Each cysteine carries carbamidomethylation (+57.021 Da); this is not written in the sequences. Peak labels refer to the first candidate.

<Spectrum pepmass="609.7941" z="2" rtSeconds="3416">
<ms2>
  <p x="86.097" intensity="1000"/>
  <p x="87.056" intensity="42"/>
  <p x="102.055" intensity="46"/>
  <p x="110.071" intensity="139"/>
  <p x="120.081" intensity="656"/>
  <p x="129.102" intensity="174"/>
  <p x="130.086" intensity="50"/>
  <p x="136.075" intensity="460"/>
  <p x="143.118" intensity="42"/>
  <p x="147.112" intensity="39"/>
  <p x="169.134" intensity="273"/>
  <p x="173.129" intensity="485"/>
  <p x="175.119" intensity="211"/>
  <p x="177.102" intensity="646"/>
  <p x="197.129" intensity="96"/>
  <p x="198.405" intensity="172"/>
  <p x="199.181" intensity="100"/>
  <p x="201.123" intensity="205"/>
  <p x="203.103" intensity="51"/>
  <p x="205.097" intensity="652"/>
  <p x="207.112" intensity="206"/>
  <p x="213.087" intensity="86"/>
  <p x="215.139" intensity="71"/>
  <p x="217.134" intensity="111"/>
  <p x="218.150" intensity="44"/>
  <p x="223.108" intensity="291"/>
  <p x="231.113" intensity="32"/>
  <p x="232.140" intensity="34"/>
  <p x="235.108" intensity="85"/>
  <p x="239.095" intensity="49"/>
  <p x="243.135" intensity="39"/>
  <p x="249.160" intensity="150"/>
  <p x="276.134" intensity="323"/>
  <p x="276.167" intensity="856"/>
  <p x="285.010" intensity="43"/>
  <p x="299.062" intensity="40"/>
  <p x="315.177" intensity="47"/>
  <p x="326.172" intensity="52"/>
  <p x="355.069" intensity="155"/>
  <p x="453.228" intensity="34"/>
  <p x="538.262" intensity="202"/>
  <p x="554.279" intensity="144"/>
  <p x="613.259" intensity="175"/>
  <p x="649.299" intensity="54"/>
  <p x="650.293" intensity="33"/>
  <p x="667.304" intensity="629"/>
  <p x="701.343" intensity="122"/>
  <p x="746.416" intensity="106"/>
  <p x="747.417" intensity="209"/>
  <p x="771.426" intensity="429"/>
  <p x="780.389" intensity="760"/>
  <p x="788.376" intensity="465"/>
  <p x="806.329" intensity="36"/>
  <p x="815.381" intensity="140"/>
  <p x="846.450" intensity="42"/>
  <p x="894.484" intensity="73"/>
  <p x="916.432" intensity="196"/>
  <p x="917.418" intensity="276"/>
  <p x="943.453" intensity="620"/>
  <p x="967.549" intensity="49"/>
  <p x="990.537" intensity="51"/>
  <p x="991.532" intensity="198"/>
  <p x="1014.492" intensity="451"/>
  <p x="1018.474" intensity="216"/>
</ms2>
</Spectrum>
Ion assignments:
ion	m/z
y1	175.119
y2	276.167
y4	538.262
y5	667.304
y6	780.389
y7	943.453
y8	1014.492
b2	205.097
b3	276.134
y5-H2O	649.299
a2	177.102
internal AY-CO	207.112
internal IE-CO	215.139
internal AY	235.108
internal IE	243.135
imm L/I	86.097
imm E	102.055
imm F	120.081
imm Y	136.075
What it could be: {"GFAYIEFDTR": "almost certain"}
Molecular formula: C57H79N13O17
Theoretical neutral mass: 1217.5717 Da
Error: +1.6 ppm
Share of listed intensity explained: 57%
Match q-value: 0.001
Neutral mass: 1217.574 Da
Order not fixed by the main ion series: G1-F2, F7-D8

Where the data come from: The material is from Schistosoma mansoni. The sample: material: esophageal fragment; time: adult, 45 days after mouse infection. The protease here was trypsin.